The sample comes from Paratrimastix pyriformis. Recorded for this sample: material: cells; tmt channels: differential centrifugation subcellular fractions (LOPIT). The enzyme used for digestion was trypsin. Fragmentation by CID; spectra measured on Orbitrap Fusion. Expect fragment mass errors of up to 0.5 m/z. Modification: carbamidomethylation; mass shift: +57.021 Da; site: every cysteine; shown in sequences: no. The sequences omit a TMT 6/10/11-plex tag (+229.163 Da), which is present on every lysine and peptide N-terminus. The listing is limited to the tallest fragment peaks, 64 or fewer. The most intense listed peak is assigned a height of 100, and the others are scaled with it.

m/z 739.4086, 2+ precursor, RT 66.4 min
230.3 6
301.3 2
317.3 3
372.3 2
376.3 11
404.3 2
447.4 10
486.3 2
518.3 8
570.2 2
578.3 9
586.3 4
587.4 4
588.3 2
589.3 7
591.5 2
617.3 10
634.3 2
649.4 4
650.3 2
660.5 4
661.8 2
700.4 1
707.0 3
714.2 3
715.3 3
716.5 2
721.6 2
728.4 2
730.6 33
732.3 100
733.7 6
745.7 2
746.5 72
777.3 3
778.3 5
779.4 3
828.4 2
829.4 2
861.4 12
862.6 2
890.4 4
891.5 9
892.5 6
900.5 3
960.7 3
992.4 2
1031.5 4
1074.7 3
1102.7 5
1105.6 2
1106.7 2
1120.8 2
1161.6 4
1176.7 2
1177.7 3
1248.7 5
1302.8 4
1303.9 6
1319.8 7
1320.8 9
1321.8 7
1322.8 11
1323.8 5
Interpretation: SSNVDPAMAK
Match confidence: 99%
Mods: only the fixed ones
Theoretical neutral mass: 1476.8012 Da
Matched intensity: 64%
Cleavages seen: 9 of 9
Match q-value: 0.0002
From protein: Outer membrane protein (PAPYR_5865, A0ABQ8UGU1)
Residues: 7963-7972
Measured neutral mass: 1476.803 Da
Marked peaks:
230.3 6 none
301.3 2 none
317.3 3 b(1)
372.3 2 none
376.3 11 y(1)
404.3 2 b(2)
447.4 10 y(2)
486.3 2 none
518.3 8 b(3)
570.2 2 none
578.3 9 y(3)
586.3 4 none
587.4 4 none
588.3 2 none
589.3 7 none
591.5 2 none
617.3 10 b(4)
634.3 2 none
649.4 4 y(4)
650.3 2 y(4) M+1
660.5 4 none
661.8 2 none
700.4 1 none
707.0 3 none
714.2 3 none
715.3 3 none
716.5 2 none
721.6 2 none
728.4 2 none
730.6 33 parent-H2O²⁺
732.3 100 b(5)
733.7 6 none
745.7 2 none
746.5 72 y(5)
777.3 3 none
778.3 5 none
779.4 3 none
828.4 2 none
829.4 2 b(6)
861.4 12 y(6)
862.6 2 none
890.4 4 none
891.5 9 none
892.5 6 none
900.5 3 b(7)
960.7 3 y(7)
992.4 2 none
1031.5 4 b(8)
1074.7 3 none
1102.7 5 b(9)
1105.6 2 none
1106.7 2 none
1120.8 2 none
1161.6 4 y(9)
1176.7 2 none
1177.7 3 none
1248.7 5 none
1302.8 4 none
1303.9 6 none
1319.8 7 none
1320.8 9 none
1321.8 7 none
1322.8 11 none
1323.8 5 none